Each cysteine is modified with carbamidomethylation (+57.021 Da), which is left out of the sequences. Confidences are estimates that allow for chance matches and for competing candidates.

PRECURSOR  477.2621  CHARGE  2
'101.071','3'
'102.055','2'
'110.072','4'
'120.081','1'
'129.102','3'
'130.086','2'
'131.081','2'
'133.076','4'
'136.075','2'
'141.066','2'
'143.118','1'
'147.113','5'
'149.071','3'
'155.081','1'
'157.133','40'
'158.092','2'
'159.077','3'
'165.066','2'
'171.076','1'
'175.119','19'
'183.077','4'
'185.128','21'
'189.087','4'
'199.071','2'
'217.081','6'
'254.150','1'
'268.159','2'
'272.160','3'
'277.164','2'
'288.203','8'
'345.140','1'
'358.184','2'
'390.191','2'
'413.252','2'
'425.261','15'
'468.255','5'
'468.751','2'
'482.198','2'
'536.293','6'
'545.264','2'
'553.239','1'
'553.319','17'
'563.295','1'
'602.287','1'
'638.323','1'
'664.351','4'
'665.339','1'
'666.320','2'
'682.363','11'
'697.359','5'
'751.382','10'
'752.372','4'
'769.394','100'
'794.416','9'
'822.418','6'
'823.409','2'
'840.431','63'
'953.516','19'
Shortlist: {"LASEQHIR": "near certain"}
Elemental formula: C40H68N14O13 | Theoretical neutral mass: 952.5090 Da | Intensity explained: 88% | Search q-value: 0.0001 | Source protein: Collagen alpha-3(IX) chain precursor (col9a3, F1R1F1) | Residues: 516-523 | Measured neutral mass: 952.510 Da | Residues the ladder does not order: none
Fragment assignments: y6 at 769.394, y7 at 840.431, a2 at 157.133, b2 at 185.128, precursor at 953.516, y1 at 175.119, y4 at 553.319, y3 at 425.261, y5 at 682.363, y6-H2O at 751.382, y2 at 288.203, y7-H2O at 822.418, SE internal at 217.081, y4-NH3 at 536.293, precursor-H2O 2+ at 468.255, imm(H) at 110.072, y5-H2O at 664.351, y6-NH3 at 752.372, SE-CO internal at 189.087, imm(Q) at 101.071, AS internal at 159.077, b3 at 272.160, b6 at 666.320, SE-H2O internal at 199.071, imm(E) at 102.055, precursor-NH3 2+ at 468.751, y4 2+ at 277.164, y7-NH3 at 823.409, SEQH internal at 482.198, AS-CO internal at 131.081, y1-NH3 at 158.092, AS-H2O internal at 141.066, a6 at 638.323, y5-NH3 at 665.339, b3-H2O at 254.150, SEQ internal at 345.140

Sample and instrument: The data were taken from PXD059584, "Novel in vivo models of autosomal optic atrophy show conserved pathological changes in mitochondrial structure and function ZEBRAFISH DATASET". The sample is from Danio rerio. Recorded for this sample: material: larval heads. Proteins were digested with trypsin. Mass spectrometer: Q Exactive. Fragment peaks have been charge-reduced to 1+ wherever their charge could be determined.